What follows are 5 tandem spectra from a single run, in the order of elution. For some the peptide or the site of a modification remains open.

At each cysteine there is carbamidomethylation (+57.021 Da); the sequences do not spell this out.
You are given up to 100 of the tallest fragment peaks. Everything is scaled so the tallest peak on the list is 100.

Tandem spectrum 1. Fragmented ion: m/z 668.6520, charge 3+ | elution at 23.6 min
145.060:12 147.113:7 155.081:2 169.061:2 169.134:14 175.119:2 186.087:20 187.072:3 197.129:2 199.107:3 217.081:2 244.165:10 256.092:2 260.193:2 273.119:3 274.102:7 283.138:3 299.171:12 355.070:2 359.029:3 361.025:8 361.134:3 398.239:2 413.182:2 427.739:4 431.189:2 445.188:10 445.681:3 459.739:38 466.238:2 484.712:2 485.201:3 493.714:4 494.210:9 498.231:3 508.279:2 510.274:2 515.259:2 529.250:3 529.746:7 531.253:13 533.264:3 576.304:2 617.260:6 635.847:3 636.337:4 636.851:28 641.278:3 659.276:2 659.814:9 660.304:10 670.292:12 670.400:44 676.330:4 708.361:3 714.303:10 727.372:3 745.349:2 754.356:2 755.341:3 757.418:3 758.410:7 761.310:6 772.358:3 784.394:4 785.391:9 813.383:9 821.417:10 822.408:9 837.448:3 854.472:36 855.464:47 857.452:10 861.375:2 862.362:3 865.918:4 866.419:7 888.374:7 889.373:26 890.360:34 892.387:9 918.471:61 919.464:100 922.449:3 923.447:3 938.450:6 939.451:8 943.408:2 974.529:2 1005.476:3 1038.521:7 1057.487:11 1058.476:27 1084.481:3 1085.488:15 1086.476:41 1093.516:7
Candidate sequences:
  SGQ[Deamidated]SEDRQ[Deamidated]PVPGQQM[Oxidation]TLK, probability 80%
  SGQ[Deamidated]SEDRQPVPGQQM[Oxidation]TLK isolated at M+1, probability 10%
  SGQSEDRQ[Deamidated]PVPGQQM[Oxidation]TLK isolated at M+1, probability 5%
Fragment ions (top candidate): 145.060 (b2); 147.113 (y1); 256.092 (b3-H2O); 260.193 (y2); 274.102 (b3); 283.138 (internal-PGQ); 361.134 (b4); 427.739 (y8-CH4SO(2+)); 445.681 (b8(2+)); 459.739 (y8(2+)); 485.201 (b9-H2O(2+)); 494.210 (b9(2+)); 498.231 (internal-DRQ[Deamidated]P); 508.279 (y4); 636.337 (y5); 659.276 (internal-PGQQM[Oxidation]T); 757.418 (y7-CH4SO); 761.310 (b7); 821.417 (y7); 822.408 (y14(2+)); 854.472 (y8-CH4SO); 865.918 (y15(2+)); 866.419 (y15(2+) 13C); 890.360 (b8); 918.471 (y8); 1058.476 (a10); 1086.476 (b10)

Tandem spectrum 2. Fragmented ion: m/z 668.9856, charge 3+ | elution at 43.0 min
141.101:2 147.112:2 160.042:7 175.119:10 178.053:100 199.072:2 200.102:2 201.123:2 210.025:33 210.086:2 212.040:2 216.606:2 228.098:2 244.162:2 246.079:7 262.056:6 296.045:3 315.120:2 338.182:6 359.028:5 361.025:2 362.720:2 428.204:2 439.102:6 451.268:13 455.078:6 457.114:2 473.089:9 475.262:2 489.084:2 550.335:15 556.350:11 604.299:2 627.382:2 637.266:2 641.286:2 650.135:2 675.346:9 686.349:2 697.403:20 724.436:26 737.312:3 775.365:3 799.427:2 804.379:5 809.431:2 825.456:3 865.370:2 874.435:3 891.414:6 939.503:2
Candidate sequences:
  KYNSQ[Deamidated]N[Deamidated]QSNNQFVLYR, probability 30%
  KYN[Deamidated]SQN[Deamidated]QSNNQFVLYR, probability 30%
  KYN[Deamidated]SQ[Deamidated]NQSNNQFVLYR, probability 25%
  anything else, probability 15%
Fragment ions (top candidate): 175.119 (y1); 338.182 (y2); 451.268 (y3); 550.335 (y4); 697.403 (y5); 737.312 (b6); 825.456 (y6); 865.370 (b7); 939.503 (y7)

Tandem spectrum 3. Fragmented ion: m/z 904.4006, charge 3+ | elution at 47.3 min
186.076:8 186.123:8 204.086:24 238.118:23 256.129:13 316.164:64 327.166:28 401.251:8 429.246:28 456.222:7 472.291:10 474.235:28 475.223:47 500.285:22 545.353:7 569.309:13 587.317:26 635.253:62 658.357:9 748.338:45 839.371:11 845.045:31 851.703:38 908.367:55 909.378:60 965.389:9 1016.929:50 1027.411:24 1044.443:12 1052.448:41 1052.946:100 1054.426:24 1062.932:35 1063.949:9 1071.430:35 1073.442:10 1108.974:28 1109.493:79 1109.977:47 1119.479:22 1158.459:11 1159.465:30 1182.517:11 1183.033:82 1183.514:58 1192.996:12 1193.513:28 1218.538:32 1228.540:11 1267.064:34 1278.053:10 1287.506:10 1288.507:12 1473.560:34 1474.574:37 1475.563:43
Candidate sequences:
  ASPAFLASQNTKGEESYCICGNER and a sodium ion in place of a proton (+21.982 Da), position not fixed by the fragments, probability 90%
Fragment ions: 238.118 (y4(2+)); 256.129 (b3); 316.164 (internal-PAF); 327.166 (b4); 429.246 (internal-PAFL); 456.222 (b5-H2O); 474.235 (b5); 475.223 (y4); 500.285 (internal-PAFLA); 569.309 (b6-H2O); 587.317 (b6); 635.253 (y5); 658.357 (b7); 748.338 (y6); 851.703 (y22(3+)); 908.367 (y7); 909.378 (y7 13C); 1027.411 (y17(2+)); 1062.932 (y18(2+)); 1071.430 (y8); 1109.977 (b20-H2O(2+)); 1119.479 (y19(2+)); 1158.459 (y9); 1192.996 (y20(2+)); 1228.540 (y21(2+)); 1287.506 (y10); 1288.507 (y10 13C)

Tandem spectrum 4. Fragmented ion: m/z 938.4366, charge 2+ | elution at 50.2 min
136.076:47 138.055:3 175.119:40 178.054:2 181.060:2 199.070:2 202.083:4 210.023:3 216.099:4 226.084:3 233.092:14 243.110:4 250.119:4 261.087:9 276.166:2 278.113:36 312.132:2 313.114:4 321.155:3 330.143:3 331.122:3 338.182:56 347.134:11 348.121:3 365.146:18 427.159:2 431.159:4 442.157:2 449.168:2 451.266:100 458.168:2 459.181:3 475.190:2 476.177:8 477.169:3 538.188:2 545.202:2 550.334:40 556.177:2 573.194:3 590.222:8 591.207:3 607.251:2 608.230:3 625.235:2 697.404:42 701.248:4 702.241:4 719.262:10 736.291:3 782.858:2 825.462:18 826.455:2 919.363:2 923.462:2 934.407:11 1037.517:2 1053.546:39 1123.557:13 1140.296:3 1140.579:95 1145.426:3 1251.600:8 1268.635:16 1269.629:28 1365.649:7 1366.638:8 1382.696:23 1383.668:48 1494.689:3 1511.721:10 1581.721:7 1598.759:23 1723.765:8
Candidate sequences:
  YNSQN[Deamidated]QSNNQFVLYR, probability 75%
  YNSQNQ[Deamidated]SNNQFVLYR, probability 15%
Fragment ions (top candidate): 136.076 (Y immonium); 175.119 (y1); 202.083 (internal-NS); 216.099 (internal-SQ); 243.110 (internal-NQ); 250.119 (a2); 261.087 (b2-NH3); 278.113 (b2); 312.132 (internal-NSQ-H2O); 313.114 (internal-SQN[Deamidated]-H2O); 321.155 (y2-NH3); 330.143 (internal-NSQ); 331.122 (internal-SQN[Deamidated]); 338.182 (y2); 347.134 (b3-H2O); 348.121 (b3-NH3); 365.146 (b3); 451.266 (y3); 459.181 (internal-SQN[Deamidated]Q); 475.190 (b4-H2O); 476.177 (b4-NH3); 550.334 (y4); 590.222 (b5-H2O); 591.207 (b5-NH3); 608.230 (b5); 697.404 (y5); 719.262 (b6-NH3); 736.291 (b6); 825.462 (y6); 1053.546 (y8); 1123.557 (y9-NH3); 1140.579 (y9); 1251.600 (y10-NH3); 1268.635 (y10); 1365.649 (y11-H2O); 1366.638 (y11-NH3); 1383.668 (y11); 1494.689 (y12-NH3); 1511.721 (y12); 1581.721 (y13-NH3); 1598.759 (y13)

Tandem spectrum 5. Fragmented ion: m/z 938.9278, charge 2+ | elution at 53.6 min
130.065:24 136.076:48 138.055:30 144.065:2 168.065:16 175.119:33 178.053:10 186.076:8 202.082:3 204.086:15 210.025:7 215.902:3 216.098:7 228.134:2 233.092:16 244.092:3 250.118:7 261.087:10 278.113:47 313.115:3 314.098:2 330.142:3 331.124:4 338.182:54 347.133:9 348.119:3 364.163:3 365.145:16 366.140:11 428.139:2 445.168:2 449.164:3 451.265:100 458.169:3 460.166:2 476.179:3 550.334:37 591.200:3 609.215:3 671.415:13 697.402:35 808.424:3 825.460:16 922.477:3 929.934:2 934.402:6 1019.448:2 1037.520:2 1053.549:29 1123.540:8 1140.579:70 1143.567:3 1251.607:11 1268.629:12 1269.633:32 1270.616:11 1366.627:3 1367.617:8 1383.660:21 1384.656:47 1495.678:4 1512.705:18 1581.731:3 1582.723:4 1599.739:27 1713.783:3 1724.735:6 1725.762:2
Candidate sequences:
  YNSQ[Deamidated]N[Deamidated]QSNNQFVLYR, probability 75%
  YNSQN[Deamidated]Q[Deamidated]SNNQFVLYR, probability 15%
  YNSQ[Deamidated]NQ[Deamidated]SNNQFVLYR, probability 5%
Fragment ions (top candidate): 136.076 (Y immonium); 175.119 (y1); 202.082 (internal-NS); 216.098 (internal-QS); 244.092 (internal-N[Deamidated]Q); 250.118 (a2); 261.087 (b2-NH3); 278.113 (b2); 313.115 (internal-NSQ[Deamidated]-H2O); 330.142 (internal-QSN); 331.124 (internal-NSQ[Deamidated]); 338.182 (y2); 347.133 (b3-H2O); 348.119 (b3-NH3); 365.145 (b3); 445.168 (internal-N[Deamidated]QSN); 451.265 (y3); 460.166 (internal-SQ[Deamidated]N[Deamidated]Q); 476.179 (b4-H2O); 550.334 (y4); 591.200 (b5-H2O); 609.215 (b5); 697.402 (y5); 825.460 (y6); 922.477 (y7-NH3); 1053.549 (y8); 1140.579 (y9); 1251.607 (y10-NH3); 1268.629 (y10); 1366.627 (y11-NH3); 1383.660 (y11); 1495.678 (y12-NH3); 1512.705 (y12); 1581.731 (y13-H2O); 1582.723 (y13-NH3); 1599.739 (y13); 1713.783 (y14)

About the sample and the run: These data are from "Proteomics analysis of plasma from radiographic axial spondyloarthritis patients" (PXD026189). Species of origin: Homo sapiens. Cleaved with trypsin. Instrument of acquisition: Q Exactive HF.